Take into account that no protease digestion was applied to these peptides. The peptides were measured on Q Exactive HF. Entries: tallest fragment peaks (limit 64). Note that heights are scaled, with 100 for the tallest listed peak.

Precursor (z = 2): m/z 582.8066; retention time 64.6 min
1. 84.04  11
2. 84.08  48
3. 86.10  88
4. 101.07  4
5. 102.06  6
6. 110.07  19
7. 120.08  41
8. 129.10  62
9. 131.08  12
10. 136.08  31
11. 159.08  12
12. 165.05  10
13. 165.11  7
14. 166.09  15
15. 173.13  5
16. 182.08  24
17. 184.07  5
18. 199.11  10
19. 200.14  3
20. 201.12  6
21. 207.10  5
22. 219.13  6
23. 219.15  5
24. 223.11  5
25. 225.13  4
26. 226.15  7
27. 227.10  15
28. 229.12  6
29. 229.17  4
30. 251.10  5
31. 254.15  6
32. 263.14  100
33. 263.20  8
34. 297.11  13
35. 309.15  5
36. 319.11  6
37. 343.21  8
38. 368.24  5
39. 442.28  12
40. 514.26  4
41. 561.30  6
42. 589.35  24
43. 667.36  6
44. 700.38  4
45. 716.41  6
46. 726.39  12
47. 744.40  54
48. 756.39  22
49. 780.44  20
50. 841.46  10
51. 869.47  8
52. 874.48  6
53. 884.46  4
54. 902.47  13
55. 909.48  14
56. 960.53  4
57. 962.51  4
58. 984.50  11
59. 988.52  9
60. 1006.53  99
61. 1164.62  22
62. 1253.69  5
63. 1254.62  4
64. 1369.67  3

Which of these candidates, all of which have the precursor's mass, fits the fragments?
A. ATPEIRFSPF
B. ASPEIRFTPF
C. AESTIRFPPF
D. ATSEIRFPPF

B.

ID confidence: 99%
Ion assignments:
84.04 → imm(E-18)
86.10 → imm(L/I)
102.06 → imm(E)
120.08 → imm(F)
131.08 → a2
159.08 → b2
166.09 → y1
199.11 → int TP
227.10 → int PE
263.14 → y2
667.36 → y5
744.40 → int PEIRFT
780.44 → y6
874.48 → a8
884.46 → b8-18
902.47 → b8
909.48 → y7
988.52 → y8-18
1006.53 → y8